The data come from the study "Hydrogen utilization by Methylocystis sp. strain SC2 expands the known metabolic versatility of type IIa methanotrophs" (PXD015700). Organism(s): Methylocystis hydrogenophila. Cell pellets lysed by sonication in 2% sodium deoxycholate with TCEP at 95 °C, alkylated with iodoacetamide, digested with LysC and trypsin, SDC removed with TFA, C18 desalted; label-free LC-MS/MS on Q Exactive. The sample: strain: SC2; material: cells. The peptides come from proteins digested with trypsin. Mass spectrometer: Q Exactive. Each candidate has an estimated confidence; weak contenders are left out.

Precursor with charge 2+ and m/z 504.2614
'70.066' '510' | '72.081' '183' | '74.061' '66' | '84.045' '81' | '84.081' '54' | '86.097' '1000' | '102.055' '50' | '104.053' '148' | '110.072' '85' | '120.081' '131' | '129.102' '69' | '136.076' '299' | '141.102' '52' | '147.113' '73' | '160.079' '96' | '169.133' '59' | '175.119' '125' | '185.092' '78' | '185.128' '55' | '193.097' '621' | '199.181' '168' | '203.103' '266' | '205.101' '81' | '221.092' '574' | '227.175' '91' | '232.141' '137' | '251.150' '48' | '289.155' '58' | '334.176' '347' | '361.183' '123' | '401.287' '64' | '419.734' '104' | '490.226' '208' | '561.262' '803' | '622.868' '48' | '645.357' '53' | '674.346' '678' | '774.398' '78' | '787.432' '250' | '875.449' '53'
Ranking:
- GYLLAQ[+0.9840]EGR [99%]
Mods: deamidation on Q6; Elemental formula: C44H70N12O15; Monoisotopic mass: 1006.5084 Da; Error: -0.1 ppm; Bond coverage: 7 of 8; Source protein: CHAD domain-containing protein (F7D13_10525, A0ABX6EI28); Observed mass: 1006.508 Da; Order not shown by the fragments: G1-Y2
Assignments: 175.119 = y1, 232.141 = y2, 361.183 = y3, 490.226 = y4, 561.262 = y5, 674.346 = y6, 787.432 = y7, 221.092 = b2, 334.176 = b3, 193.097 = a2, 185.128 = int LA, 199.181 = int LL-CO, 227.175 = int LL, 84.045 = imm E-H2O, 86.097 = imm L/I, 102.055 = imm E, 136.076 = imm Y